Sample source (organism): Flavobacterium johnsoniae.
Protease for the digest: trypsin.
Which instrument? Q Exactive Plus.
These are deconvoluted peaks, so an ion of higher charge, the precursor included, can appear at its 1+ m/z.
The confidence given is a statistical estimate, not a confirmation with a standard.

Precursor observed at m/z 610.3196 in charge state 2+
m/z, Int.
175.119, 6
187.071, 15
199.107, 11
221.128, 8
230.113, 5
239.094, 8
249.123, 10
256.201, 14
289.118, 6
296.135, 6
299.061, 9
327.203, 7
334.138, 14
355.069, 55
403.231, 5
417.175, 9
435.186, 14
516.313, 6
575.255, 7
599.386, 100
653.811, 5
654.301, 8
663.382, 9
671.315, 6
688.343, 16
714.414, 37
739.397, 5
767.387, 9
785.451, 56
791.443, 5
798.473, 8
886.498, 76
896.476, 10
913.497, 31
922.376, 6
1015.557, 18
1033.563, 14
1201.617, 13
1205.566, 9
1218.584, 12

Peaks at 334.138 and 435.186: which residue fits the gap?
The two peaks differ by 101.048; this matches threonine (T), residue mass 101.048.

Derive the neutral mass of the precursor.
1218.625 Da, the result of (m/z minus 1.00728) times 2.

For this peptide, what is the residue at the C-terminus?
Arginine, R.

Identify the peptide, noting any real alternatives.
DAFTADPTLLR (secure, 99%)

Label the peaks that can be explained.
175.119,y1
599.386,y5
714.414,y6
785.451,y7
886.498,y8
1033.563,y9
187.071,b2
334.138,b3
435.186,b4
1015.557,y9-H2O
417.175,b4-H2O
199.107,int(PT)
221.128,int(FT-CO)
249.123,int(FT)

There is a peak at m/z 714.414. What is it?
The m/z 714.414 peak is y6, meaning the last 6 residues (DPTLLR), charge 1+.

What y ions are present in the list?
y1, y5, y6, y7, y8 and y9.